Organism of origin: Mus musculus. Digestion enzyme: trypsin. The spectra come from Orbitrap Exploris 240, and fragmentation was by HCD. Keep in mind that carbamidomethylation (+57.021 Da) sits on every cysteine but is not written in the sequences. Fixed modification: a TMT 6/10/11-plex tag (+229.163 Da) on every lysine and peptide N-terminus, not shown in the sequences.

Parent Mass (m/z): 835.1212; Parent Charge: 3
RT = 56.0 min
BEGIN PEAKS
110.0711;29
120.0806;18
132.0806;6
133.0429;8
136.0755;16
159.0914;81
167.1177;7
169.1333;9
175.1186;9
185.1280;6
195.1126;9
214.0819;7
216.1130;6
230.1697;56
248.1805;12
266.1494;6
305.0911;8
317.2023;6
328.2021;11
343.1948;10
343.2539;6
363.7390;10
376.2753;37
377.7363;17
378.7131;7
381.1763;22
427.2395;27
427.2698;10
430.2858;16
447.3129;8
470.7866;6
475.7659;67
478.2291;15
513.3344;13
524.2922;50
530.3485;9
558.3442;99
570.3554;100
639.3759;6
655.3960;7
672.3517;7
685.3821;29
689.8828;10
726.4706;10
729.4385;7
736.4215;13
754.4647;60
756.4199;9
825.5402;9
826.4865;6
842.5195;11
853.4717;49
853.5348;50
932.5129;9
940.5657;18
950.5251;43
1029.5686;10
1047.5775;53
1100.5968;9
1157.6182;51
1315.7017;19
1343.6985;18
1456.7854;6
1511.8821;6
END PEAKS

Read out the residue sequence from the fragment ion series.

The precursor is at m/z 835.1212, its charge is 3+, and its neutral mass is 2502.342 Da.

y ladder from the C-terminus, baseline water + proton = 19.018:
y1 376.2753: +357.2575 = K(+229.16)
y2 513.3344: +137.0591 = H
y3 570.3554: +57.0210 = G
y4 685.3821: +115.0267 = maybe D
y5 756.4199: +71.0378 = A
y6 853.4717: +97.0518 = P
y7 950.5251: +97.0534 = P
y8 1047.5775: +97.0524 = P
The last y ion falls 1455.77 short of MH+, which corresponds to a gap, not read here

Here is the b series, read from the N-terminus and starting from a proton (1.007):
b1 317.2023: +316.1950 = S with the terminal +229.16
b2 430.2858: +113.0835 = L/I
b3 558.3442: +128.0584 = Q
b4 655.3960: +97.0518 = P
b5 754.4647: +99.0687 = V
b6 853.5348: +99.0701 = V
b7 940.5657: +87.0309 = S
b8 1100.5968: +160.0311 = C(+57.02)
b9 1157.6182: +57.0214 = G
b10 1343.6985: +186.0803 = W
b11 1456.7854: +113.0869 = L/I

These singly charged ions give only part of the sequence: SLQPVVSCGWLPPPA[gap 115.0267]GHK. L = Leu or Ile.

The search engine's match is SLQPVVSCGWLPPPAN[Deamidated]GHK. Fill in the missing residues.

- N[Deamidated]: calculated 115.027, observed 115.0267
Peptide mass: 2502.346 Da (calculated).

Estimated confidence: very high, 99%
Fragment ions: 376.28: y(1), 513.33: y(2), 570.36: y(3), 685.38: y(4), 343.19: y(4)^2, 756.42: y(5), 378.71: y(5)^2, 853.47: y(6), 427.24: y(6)^2, 950.53: y(7), 475.77: y(7)^2, 1047.58: y(8), 524.29: y(8)^2, 317.20: b(1), 430.29: b(2), 558.34: b(3), 655.40: b(4), 754.46: b(5), 853.53: b(6), 940.57: b(7), 1100.60: b(8), 1157.62: b(9), 1343.70: b(10), 1456.79: b(11), 530.35: a(3), 726.47: a(5), 825.54: a(6), 1315.70: a(10), 167.12: internal PP-CO, 195.11: internal PP, 266.15: internal PPA, 305.09: internal SCG, 381.18: internal PPAN[Deamidated], 478.23: internal PPPAN[Deamidated], 110.07: imm H, 133.04: imm C(cam), 159.09: imm W, 230.17: cleaved tag